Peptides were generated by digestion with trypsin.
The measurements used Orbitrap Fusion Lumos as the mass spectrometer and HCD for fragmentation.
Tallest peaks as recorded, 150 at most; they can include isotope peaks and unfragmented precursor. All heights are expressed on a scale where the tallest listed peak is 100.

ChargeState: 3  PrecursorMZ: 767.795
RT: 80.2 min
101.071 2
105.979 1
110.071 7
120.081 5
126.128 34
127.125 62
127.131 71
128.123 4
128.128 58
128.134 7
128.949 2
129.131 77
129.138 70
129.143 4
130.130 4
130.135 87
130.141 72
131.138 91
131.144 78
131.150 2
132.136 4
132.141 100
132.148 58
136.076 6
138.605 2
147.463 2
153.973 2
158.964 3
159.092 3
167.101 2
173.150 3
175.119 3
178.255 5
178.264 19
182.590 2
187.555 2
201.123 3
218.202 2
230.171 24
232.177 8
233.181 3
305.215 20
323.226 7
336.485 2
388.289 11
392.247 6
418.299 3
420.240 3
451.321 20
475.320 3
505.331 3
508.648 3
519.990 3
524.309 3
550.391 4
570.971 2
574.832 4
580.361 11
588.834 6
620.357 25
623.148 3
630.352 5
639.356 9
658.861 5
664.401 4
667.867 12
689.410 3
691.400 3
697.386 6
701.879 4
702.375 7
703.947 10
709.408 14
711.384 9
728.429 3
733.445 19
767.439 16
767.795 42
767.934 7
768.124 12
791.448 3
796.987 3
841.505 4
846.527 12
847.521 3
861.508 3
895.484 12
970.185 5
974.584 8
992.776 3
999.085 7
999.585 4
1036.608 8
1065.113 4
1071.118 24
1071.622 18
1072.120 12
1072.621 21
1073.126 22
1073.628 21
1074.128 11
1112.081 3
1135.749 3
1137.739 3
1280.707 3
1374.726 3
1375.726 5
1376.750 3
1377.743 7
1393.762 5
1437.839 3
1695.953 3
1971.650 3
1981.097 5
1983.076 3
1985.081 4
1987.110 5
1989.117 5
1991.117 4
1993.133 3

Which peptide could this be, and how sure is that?
1) (+304.21)-SIDLIQK(+304.21)WEEK(+304.21) (0.99)

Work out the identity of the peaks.
132.141 (reporter ion); 131.138 (reporter ion); 130.135 (reporter ion); 131.144 (reporter ion); 129.131 (reporter ion); 130.141 (reporter ion); 127.131 (reporter ion); 129.138 (reporter ion); 127.125 (reporter ion); 132.148 (reporter ion); 128.128 (reporter ion); 767.795 (p 3+); 126.128 (reporter ion); 620.357 (b3); 305.215 (tag ion); 451.321 (y1); 733.445 (b4); 709.408 (y3); 846.527 (b5); 768.124 (p 3+ isotope); 895.484 (y4); 580.361 (y2); 703.947 (b7 2+); 974.584 (b6); 128.134 (reporter ion); 392.247 (b1); 841.505 (y8 2+); 664.401 (y5 2+); 130.130 (reporter ion); 129.143 (reporter ion); 132.136 (reporter ion); 128.123 (reporter ion); 861.508 (b9 2+); 796.987 (b8 2+); 159.092 (imm W); 691.400 (y3-H2O); 728.429 (y6 2+); 505.331 (b2); 1437.839 (y6-H2O); 101.071 (imm Q); 131.150 (reporter ion)

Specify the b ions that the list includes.
b1, b2, b3, b4, b5, b6, b7, b8 and b9.